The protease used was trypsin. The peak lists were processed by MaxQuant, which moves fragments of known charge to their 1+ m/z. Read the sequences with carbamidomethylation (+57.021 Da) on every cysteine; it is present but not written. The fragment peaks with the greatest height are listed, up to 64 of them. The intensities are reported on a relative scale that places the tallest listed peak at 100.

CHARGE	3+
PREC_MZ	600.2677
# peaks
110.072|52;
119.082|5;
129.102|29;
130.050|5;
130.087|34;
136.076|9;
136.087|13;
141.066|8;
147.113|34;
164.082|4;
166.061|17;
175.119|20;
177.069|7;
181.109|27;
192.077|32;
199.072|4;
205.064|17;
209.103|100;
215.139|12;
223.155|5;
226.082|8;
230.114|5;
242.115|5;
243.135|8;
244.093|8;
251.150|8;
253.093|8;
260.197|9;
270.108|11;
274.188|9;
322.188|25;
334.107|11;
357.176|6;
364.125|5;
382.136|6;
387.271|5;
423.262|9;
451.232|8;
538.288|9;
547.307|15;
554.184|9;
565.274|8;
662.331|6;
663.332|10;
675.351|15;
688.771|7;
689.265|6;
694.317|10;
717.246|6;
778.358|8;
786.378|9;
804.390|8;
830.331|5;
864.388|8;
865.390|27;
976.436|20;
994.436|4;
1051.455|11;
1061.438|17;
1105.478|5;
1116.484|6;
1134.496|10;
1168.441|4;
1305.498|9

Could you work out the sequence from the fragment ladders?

In neutral form, the 3+ precursor at m/z 600.2677 has a mass of 1797.781 Da.

Beginning at water plus a proton (19.018), read the y ions from the C-terminus:
y1 147.113: +128.095 = K
y2 260.197: +113.084 = L/I
y3 423.262: +163.065 = Y
y4 538.288: +115.026 = D
y5 675.351: +137.063 = H
y6 804.390: +129.039 = E
y8 976.436: +172.046 = a gap that could be D + G
y9 1105.478: +129.042 = E
Spacing between the final y ion and MH+: 693.31 = an unassigned stretch

The b-ion series, read from the N-terminus, with a start of 1.007 (one proton):
b2 209.103: +208.096 = a gap that could be A + H
b3 322.188: +113.085 = L/I
b4 451.232: +129.044 = E
b5 565.274: +114.042 = N
b6 694.317: +129.043 = E

These singly charged ions give only part of the sequence: [gap 208.096]LENEE[gap 172.046]EHDYLK. Mass does not tell L from I, so L stands for either.

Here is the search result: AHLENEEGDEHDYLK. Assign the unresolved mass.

AH accounts for the 208.096 gap (calc. 208.096).
GD accounts for the 172.046 gap (calc. 172.048).
Total: 1797.781 Da calculated, 1797.781 Da from the precursor.

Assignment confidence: 99%
Peak identities: 110.072 imm H, 129.102 y1-H2O, 130.087 y1-NH3, 136.076 imm Y, 147.113 y1, 181.109 a2, 209.103 b2, 215.139 internal LE-CO, 223.155 internal HL-CO, 226.082 internal EN-H2O, 243.135 internal LE, 244.093 internal EN, 251.150 internal HL, 253.093 internal HD, 260.197 y2, 322.188 b3, 357.176 internal LEN, 364.125 internal DEH-H2O, 382.136 internal DEH, 423.262 y3, 451.232 b4, 538.288 y4, 565.274 b5, 675.351 y5, 688.771 b12++, 694.317 b6, 786.378 y6-H2O, 804.390 y6, 976.436 y8, 1105.478 y9